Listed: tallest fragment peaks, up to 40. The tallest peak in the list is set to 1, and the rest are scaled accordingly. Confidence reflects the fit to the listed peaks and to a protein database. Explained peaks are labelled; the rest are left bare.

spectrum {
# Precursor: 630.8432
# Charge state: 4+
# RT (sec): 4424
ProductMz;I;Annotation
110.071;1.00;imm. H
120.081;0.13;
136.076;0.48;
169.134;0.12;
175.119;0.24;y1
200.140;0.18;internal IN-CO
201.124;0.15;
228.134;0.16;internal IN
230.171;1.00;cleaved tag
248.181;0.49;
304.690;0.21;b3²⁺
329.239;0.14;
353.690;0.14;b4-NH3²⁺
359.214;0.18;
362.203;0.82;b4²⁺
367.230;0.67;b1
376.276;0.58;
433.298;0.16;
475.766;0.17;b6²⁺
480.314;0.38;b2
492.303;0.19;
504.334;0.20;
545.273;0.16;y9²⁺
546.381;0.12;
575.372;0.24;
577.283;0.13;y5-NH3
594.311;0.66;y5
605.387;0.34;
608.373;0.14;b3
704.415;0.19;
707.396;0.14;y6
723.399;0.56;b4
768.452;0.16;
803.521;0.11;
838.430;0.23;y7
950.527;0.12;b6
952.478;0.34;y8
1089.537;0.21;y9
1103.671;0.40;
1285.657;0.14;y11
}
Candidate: [+229.1629]-HLQDINIATPVHNMLPGHQR (secure)
PTMs: a TMT 6/10/11-plex tag on the N-terminus | Chemical formula: C107[13C]4H179N34[15N]O30S | Monoisotopic mass: 2519.3382 Da | Intensity explained: 64% | Cleavages seen: 12 of 19 | Residues the ladder does not order: I5-N6, I7-T9, P10-V11, P16-Q19

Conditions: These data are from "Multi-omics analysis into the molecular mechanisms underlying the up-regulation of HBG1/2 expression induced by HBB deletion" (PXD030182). Species of origin: Homo sapiens. Sample conditions: strain: HUDEP2; material: cells; mixed conditions: wild type and HBB knockout. Proteolysis was carried out with trypsin. The fragmentation method was HCD, and the measurements were made on LTQ Orbitrap.